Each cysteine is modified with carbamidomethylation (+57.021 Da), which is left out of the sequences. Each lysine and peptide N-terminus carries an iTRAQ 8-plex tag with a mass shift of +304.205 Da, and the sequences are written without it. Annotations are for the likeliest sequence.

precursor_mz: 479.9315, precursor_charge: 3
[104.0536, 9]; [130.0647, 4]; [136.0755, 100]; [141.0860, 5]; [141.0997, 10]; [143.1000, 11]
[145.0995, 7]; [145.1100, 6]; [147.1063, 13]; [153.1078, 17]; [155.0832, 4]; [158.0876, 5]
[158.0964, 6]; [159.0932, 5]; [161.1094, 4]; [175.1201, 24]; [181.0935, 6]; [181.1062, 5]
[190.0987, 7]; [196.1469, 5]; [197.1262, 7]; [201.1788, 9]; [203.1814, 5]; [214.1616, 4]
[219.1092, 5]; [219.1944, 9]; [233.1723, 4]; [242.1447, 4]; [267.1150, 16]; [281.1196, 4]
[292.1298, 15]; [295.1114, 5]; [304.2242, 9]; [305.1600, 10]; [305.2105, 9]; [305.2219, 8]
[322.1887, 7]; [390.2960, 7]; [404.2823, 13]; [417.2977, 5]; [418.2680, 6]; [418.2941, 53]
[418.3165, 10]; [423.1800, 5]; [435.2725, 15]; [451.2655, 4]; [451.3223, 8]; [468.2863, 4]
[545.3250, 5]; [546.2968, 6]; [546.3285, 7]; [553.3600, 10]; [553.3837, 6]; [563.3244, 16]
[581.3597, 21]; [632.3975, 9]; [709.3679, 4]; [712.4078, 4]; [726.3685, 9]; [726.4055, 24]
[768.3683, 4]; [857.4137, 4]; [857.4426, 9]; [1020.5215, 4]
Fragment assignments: 104.05 imm M | 136.08 imm Y | 175.12 y(1) | 267.12 int YM-CO | 292.13 int YQ | 295.11 int YM | 305.16 y(2)-NH3 | 322.19 y(2) | 390.30 a(1) | 418.29 b(1) | 435.27 y(3) | 545.33 y(4)-H2O | 546.30 y(4)-NH3 | 553.36 a(2) | 563.32 y(4) | 581.36 b(2) | 709.37 y(5)-NH3 | 712.41 b(3) | 726.41 y(5) | 857.44 y(6)
Shortlist:
1. LYMYQLFR (near certain)
Monoisotopic mass: 1436.7793 Da
Mass error: -4.6 ppm
Cleavages seen: 7 of 7
Protein match: Glycogen synthase kinase-3 beta (GSK3B, A0ABI7YD29)
Position in protein: 160-167

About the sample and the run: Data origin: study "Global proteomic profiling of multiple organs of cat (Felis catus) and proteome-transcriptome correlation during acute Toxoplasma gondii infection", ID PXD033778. Sampled organism(s): Felis catus. Experimental condition: time: 7 days post-infection. Digestion of the proteins employed trypsin. Which instrument? TripleTOF 5600.